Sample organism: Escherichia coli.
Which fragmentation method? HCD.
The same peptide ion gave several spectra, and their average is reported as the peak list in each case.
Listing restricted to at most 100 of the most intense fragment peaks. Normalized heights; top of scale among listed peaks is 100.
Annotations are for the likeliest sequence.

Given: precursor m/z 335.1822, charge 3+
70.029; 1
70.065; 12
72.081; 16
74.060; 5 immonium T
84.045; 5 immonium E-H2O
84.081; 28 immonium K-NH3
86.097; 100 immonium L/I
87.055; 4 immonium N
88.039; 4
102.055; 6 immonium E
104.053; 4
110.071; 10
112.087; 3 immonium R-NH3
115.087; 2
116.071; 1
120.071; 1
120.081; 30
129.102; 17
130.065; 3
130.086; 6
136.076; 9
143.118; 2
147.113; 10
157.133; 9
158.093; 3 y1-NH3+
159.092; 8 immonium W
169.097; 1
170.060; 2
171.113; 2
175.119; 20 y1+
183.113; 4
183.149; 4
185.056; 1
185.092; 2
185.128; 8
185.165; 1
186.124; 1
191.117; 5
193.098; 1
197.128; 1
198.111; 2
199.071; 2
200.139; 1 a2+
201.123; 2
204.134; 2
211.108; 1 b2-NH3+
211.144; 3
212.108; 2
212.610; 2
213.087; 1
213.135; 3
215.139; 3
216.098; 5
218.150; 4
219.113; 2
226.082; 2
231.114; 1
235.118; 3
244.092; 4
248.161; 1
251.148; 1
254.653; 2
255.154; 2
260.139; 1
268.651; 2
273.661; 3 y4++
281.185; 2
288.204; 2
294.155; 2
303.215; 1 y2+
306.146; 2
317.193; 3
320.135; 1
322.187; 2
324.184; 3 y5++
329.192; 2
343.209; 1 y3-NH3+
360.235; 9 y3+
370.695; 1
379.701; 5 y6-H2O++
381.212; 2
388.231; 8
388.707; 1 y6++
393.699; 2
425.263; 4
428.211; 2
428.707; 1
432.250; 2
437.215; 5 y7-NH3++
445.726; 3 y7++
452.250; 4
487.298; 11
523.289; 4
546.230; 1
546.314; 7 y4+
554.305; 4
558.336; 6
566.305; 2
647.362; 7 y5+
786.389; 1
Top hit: LNETWGKR
Estimated confidence: near certain, 99%
PTMs: none | Calculated mass: 1002.5247 Da | Bond coverage: 7 of 7 | Protein: Cytochrome bo(3) ubiquinol oxidase subunit 1 (cyoB, P0ABI8) | Protein's organism: Escherichia coli